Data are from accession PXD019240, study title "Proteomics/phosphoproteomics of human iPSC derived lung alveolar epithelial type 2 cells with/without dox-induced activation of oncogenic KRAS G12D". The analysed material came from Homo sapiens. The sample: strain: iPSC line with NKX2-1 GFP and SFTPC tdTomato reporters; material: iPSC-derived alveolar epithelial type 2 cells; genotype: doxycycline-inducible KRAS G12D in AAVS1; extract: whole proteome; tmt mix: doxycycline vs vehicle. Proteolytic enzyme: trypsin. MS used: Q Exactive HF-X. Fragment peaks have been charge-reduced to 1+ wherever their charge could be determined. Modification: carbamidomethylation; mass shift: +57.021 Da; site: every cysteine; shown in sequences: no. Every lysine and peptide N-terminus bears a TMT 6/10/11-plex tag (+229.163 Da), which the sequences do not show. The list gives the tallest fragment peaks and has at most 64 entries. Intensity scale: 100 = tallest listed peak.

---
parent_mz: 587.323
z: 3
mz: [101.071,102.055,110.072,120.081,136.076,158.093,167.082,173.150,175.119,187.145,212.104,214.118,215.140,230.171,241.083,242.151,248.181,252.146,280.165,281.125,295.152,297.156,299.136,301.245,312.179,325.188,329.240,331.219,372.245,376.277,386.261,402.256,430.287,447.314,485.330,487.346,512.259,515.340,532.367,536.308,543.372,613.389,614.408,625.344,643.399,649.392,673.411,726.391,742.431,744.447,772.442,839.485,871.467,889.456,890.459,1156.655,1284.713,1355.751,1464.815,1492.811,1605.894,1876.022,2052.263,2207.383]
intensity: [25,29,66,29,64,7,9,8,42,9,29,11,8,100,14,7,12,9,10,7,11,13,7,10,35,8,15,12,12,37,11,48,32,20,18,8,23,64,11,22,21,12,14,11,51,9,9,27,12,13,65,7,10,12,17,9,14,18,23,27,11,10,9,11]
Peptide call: TALQEVYTLAEHR [very high, 99%]
PTMs: only the fixed ones | Elemental formula: C75[13C]4H127N20[15N]O24 | Bonds covered: 11 of 12 | From protein: Importin-8 (IPO8, O15397) | Species: Homo sapiens | Precursor neutral mass: 1758.947 Da
Peak labels: 101.071 is immonium Q, 102.055 is immonium E, 110.072 is immonium H, 136.076 is immonium Y, 158.093 is y1-NH3, 175.119 is y1, 187.145 is int(TL-CO), 215.140 is int(TL), 230.171 is intact tag, 242.151 is int(LQ), 295.152 is y2-NH3, 312.179 is y2, 331.219 is b1, 402.256 is b2, 487.346 is a3, 512.259 is y4, 515.340 is b3, 625.344 is y5, 643.399 is b4, 726.391 is y6, 744.447 is a5, 772.442 is b5, 889.456 is y7